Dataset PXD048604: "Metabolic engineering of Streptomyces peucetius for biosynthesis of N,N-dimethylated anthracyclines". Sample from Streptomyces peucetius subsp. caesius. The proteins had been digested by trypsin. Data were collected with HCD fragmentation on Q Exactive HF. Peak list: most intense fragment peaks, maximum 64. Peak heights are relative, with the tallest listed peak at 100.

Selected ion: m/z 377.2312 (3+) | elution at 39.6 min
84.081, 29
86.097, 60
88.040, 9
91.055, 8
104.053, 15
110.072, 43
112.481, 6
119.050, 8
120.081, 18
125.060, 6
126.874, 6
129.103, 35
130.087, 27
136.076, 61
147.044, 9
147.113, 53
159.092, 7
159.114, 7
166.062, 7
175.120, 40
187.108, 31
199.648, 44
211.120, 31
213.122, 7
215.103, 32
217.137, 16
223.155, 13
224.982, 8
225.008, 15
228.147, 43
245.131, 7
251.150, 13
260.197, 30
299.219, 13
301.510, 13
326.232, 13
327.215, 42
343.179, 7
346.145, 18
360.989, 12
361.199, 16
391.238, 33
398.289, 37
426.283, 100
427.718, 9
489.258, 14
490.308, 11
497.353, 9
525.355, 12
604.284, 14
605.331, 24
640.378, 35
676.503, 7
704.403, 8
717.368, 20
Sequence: ARVVVDVMLK
Confidence: firm
Also possible: none
Theoretical neutral mass: 1128.6689 Da
Error: +2.5 ppm
Intensity explained: 62%
Backbone bonds with an ion: 8 of 9
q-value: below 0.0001
Protein: Phosphoribosylformylglycinamidine synthase subunit PurS (purS, A0ABY6I7Y1)
Residues: 2-11
Protein's organism: Streptomyces peucetius
Peak assignments: 84.081 = immonium K-NH3; 86.097 = immonium L/I; 88.040 = immonium D; 104.053 = immonium M; 129.103 = y1-H2O; 130.087 = y1-NH3; 147.113 = y1; 187.108 = internal-VD-CO; 211.120 = b2-NH3; 215.103 = internal-VD; 217.137 = internal-ML-CO; 228.147 = b2; 245.131 = internal-ML; 260.197 = y2; 299.219 = a3; 327.215 = b3; 346.145 = internal-DVM; 391.238 = y3; 398.289 = a4; 426.283 = b4; 490.308 = y4; 525.355 = b5; 605.331 = y5; 640.378 = b6; 704.403 = y6